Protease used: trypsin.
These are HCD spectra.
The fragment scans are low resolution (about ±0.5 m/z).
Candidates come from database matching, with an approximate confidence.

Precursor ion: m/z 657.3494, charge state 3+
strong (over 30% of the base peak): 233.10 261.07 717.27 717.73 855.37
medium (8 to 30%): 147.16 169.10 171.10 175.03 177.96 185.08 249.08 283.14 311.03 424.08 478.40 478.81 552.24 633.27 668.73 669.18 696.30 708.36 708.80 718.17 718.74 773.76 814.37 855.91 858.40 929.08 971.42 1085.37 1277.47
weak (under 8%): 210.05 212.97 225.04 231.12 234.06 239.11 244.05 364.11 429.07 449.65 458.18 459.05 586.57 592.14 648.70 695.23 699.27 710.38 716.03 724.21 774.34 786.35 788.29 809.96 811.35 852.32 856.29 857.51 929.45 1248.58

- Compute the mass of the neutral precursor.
  The expression (m/z − 1.00728) × 3 evaluates to 1969.026 Da.

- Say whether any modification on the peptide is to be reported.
  Yes, record carbamidomethylation on C9.

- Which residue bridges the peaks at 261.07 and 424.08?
  The gap comes to 163.01. The residue that fits is tyrosine (Y), residue mass 163.06.

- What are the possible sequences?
  IFYLPAYNC[+57.0215]TLRPVSR (confidence 0.99)

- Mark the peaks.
  175.03: y1 +R, 458.18: y4 +PVS, 364.11: y6 2+ +LR, 552.24: y9 2+ +NC[+57.0215]T, 633.27: y10 2+ +Y, 668.73: y11 2+ +A, 717.27: y12 2+ +P, 478.81: y12 3+, 773.76: y13 2+ +L, 855.91: y14 2+ +Y, 929.08: y15 2+ +F, 261.07: b2 +IF, 424.08: b3 +Y, 710.38: y6-NH3, 811.35: y7-NH3, 971.42: y8-NH3, 1248.58: y10-NH3, 708.36: y12-H2O 2+, 233.10: a2

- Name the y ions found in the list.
  y1, y4, y6, y9, y10, y11, y12, y13, y14 and y15.

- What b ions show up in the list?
  b2 and b3.

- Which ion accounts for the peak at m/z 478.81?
  m/z 478.81 is identified as y12 3+, representing the last 12 residues (PAYNCTLRPVSR), charge 3+.